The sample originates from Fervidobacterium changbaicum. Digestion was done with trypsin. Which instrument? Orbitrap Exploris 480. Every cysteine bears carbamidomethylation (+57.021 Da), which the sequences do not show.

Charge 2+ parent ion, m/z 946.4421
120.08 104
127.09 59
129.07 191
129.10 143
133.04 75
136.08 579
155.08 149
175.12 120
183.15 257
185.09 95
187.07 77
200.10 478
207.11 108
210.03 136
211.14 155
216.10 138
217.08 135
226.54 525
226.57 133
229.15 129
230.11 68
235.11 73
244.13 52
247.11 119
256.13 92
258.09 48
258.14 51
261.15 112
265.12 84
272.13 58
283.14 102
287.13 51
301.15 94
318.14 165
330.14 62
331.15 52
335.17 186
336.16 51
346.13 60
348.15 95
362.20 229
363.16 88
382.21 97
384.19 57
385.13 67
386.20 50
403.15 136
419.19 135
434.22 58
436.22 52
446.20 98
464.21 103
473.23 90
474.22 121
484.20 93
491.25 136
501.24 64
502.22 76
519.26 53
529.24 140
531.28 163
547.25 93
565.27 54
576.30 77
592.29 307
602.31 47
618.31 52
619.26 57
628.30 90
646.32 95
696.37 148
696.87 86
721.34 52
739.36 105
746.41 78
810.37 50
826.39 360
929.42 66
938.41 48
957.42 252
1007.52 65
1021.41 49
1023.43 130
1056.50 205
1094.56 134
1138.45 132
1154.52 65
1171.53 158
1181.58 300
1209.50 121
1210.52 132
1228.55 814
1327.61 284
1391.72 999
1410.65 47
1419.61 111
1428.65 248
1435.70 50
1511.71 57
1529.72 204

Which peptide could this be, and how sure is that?
GAAYTTVGDVMSFTETNK
Assignment confidence: 0.99

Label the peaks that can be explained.
120.08: imm F, 129.07: b2, 129.10: y1-H2O, 136.08: imm Y, 200.10: b3, 207.11: int. AY-CO, 216.10: int. TN, 235.11: int. AY, 244.13: y2-NH3, 247.11: int. YT-H2O, 258.14: int. TVG, 261.15: y2, 265.12: int. YT, 272.13: int. VGD, 335.17: a4, 362.20: y3, 363.16: b4, 436.22: a5, 446.20: b5-H2O, 464.21: b5, 473.23: y4-H2O, 474.22: y4-NH3, 491.25: y4, 547.25: b6-H2O, 565.27: b6, 592.29: y5, 646.32: b7-H2O, 721.34: b8, 739.36: y6, 826.39: y7, 957.42: y8, 1056.50: y9, 1154.52: y10-NH3, 1171.53: y10, 1210.52: y11-H2O, 1228.55: y11, 1327.61: y12, 1410.65: y13-H2O, 1428.65: y13, 1511.71: y14-H2O, 1529.72: y14

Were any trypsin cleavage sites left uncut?
None were missed.

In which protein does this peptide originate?
Uncharacterized protein (CBS1_09925, A0AAE6CEC7), residues 88 to 105.

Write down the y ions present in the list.
y2, y3, y4, y5, y6, y7, y8, y9, y10, y11, y12, y13 and y14.

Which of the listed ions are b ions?
b2, b3, b4, b5, b6 and b8.